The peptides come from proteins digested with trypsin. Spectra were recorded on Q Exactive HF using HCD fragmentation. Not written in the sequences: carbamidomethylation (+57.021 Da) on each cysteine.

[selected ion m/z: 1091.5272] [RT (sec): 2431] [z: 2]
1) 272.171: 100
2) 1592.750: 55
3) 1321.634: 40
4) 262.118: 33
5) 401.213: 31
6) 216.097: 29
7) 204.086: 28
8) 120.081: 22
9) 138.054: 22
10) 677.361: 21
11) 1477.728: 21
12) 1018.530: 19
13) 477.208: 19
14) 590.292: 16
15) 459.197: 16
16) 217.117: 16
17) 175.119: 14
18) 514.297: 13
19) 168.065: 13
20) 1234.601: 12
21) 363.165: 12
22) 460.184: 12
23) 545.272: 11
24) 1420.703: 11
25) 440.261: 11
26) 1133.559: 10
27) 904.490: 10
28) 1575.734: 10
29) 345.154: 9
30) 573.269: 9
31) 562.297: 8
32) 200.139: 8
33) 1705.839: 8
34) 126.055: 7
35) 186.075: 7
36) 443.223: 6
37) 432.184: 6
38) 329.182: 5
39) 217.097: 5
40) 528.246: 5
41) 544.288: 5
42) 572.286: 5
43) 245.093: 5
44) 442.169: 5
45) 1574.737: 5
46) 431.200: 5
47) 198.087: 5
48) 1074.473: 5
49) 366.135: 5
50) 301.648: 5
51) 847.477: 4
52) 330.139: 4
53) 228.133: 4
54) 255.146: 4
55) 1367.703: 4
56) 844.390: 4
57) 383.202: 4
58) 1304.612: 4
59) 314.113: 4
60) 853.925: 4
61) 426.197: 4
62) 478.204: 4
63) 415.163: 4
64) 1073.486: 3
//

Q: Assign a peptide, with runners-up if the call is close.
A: FNTNIN(+0.98)GVSTDNGGLYIEPR
Confidence: 0.99
Competing matches: none in contention

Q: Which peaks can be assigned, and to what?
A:
  175.12 y1
  272.17 y2
  401.21 y3
  514.30 y4
  677.36 y5
  904.49 y8
  1018.53 y9
  1133.56 y10
  1234.60 y11
  1321.63 y12
  1420.70 y13
  1477.73 y14
  1592.75 y15
  1705.84 y16
  262.12 b2
  363.17 b3
  477.21 b4
  590.29 b5
  255.15 y2-NH3
  383.20 y3-H2O
  1304.61 y12-NH3
  1574.74 y15-H2O
  1575.73 y15-NH3
  245.09 b2-NH3
  345.15 b3-H2O
  459.20 b4-H2O
  460.18 b4-NH3
  572.29 b5-H2O
  573.27 b5-NH3
  844.39 b8-NH3
  562.30 a5
  198.09 int NT-H2O
  200.14 int NI-CO
  216.10 int NT
  228.13 int NI
  329.18 int TNI
  330.14 int NTN
  443.22 int NTNI
  120.08 imm. F

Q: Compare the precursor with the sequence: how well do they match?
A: Against the calculated m/z of 1091.5242, the error is +2.8 ppm.

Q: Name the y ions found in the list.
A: y1, y2, y3, y4, y5, y8, y9, y10, y11, y12, y13, y14, y15 and y16.